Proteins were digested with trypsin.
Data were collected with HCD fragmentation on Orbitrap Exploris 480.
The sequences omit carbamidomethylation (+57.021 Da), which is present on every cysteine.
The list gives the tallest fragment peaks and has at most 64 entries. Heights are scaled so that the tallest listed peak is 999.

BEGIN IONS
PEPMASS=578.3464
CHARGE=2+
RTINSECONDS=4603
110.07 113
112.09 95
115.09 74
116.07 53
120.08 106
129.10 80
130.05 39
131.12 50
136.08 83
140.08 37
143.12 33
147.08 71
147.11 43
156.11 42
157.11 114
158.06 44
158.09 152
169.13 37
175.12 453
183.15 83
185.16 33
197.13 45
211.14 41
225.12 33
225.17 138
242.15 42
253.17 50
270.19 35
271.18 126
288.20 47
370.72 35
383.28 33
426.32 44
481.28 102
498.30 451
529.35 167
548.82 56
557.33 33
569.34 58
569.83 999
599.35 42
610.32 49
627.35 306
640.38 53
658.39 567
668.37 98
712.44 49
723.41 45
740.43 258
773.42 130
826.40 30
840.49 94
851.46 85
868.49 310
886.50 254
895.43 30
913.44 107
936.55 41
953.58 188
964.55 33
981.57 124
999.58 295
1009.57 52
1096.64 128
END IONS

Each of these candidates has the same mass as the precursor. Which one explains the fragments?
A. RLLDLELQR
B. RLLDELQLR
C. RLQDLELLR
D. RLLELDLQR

Candidate B. Matched b and y ions: 11 for A, 15 for B, 7 for C and 9 for D.

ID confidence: 0.99
What each peak is: 112.09 is Imm-R-NH3, 157.11 is y1-H2O, 158.09 is y1-NH3, 175.12 is y1, 242.15 is internal LQ, 253.17 is b2-NH3, 270.19 is b2, 271.18 is y2-NH3, 288.20 is y2, 370.72 is b6 2+, 383.28 is b3, 481.28 is b4-NH3, 498.30 is b4, 529.35 is y4, 569.34 is precursor-H2O 2+, 569.83 is precursor-NH3 2+, 599.35 is a5, 610.32 is b5-NH3, 627.35 is b5, 640.38 is y5-H2O, 658.39 is y5, 712.44 is a6, 723.41 is b6-NH3, 740.43 is b6, 773.42 is y6, 840.49 is a7, 851.46 is b7-NH3, 868.49 is b7, 886.50 is y7, 953.58 is a8, 964.55 is b8-NH3, 981.57 is b8, 999.58 is y8